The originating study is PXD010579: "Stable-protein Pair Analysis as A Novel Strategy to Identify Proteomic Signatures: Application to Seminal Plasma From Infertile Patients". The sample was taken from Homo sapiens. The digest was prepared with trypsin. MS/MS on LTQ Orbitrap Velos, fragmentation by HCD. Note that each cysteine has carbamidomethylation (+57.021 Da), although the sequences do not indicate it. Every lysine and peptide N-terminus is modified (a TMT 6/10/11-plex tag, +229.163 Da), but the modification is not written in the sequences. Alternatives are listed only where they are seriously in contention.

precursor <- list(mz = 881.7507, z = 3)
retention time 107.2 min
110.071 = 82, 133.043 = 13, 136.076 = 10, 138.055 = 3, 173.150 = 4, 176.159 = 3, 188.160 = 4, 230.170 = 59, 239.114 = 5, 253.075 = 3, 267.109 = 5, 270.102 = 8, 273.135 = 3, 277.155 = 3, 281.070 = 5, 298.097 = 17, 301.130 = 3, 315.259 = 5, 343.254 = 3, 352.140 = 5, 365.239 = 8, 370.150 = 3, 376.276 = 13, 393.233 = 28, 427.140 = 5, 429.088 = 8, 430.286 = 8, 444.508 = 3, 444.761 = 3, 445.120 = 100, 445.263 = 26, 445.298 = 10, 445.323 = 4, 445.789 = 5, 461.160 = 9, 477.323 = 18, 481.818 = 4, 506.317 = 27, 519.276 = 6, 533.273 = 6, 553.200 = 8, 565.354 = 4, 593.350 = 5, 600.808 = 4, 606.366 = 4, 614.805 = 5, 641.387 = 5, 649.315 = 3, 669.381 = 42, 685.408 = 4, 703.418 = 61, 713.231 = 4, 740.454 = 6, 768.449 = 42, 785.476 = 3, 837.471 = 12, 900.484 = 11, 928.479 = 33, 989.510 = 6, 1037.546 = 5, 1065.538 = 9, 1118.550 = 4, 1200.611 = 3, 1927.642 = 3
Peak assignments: 376.276 y1 +K, 477.323 y2 +T, 606.366 y3 +E, 703.418 y4 +P, 989.510 y7 +GND, 1118.550 y8 +E, 393.233 b1 +Y, 506.317 b2 +L, 669.381 b3 +Y, 768.449 b4 +V, 928.479 b5 +C, 1065.538 b6 +H, 533.273 b6^2, 614.805 b7^2 +Y, 685.408 y4-18, 365.239 a1, 641.387 a3, 740.454 a4, 900.484 a5, 1037.546 a6, 239.114 int. HE-28, 267.109 int. HE, 270.102 int. CH-28, 273.135 int. HY-28, 277.155 int. LY, 298.097 int. CH, 301.130 int. HY, 427.140 int. CHE, 461.160 int. CHY, 110.071 imm. H, 133.043 imm. C(cam), 136.076 imm. Y, 230.170 cleaved tag
Peptide matches:
1. YLYVCHYCHEGNDPETK (confidence 99%)
Calculated mass: 2642.2299 Da; Error: +0.1 ppm; Backbone bonds with an ion: 13 of 16; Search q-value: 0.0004; Protein: Cysteine-rich secretory protein 1 (CRISP1, P54107); Stretches of unproven order: C8-H9, G11-D13